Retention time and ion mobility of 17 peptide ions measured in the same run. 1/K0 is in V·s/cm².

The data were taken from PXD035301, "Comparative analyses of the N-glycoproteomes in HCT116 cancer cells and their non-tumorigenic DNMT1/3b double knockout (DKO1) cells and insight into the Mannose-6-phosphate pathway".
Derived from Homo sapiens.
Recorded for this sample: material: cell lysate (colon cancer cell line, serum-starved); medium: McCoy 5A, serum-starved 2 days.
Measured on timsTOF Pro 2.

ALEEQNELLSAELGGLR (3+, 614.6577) RT 40.3 min; 1/K0 = 0.910
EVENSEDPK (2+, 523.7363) RT 2.0 min; 1/K0 = 0.849
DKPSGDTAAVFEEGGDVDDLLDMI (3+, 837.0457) RT 51.8 min; 1/K0 = 0.957
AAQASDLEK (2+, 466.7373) RT 6.1 min; 1/K0 = 0.816
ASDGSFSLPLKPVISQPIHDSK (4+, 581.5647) RT 33.5 min; 1/K0 = 0.917
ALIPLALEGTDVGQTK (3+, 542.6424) RT 39.8 min; 1/K0 = 0.899
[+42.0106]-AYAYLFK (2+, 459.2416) RT 43.5 min; 1/K0 = 0.818
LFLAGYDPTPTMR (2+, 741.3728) RT 36.3 min; 1/K0 = 1.030
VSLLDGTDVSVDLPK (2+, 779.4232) RT 40.7 min; 1/K0 = 1.066
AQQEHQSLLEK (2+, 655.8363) RT 7.9 min; 1/K0 = 0.975
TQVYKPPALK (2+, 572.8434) RT 15.4 min; 1/K0 = 0.957
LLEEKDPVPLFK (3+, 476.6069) RT 31.4 min; 1/K0 = 0.804
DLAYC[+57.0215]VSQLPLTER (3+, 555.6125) RT 38.6 min; 1/K0 = 0.782
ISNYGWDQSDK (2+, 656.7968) RT 18.2 min; 1/K0 = 0.946
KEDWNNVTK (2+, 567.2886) RT 17.9 min; 1/K0 = 0.878
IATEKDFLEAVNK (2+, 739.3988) RT 26.6 min; 1/K0 = 1.002
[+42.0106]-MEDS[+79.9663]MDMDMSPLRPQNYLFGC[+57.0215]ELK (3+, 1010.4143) RT 51.0 min; 1/K0 = 1.046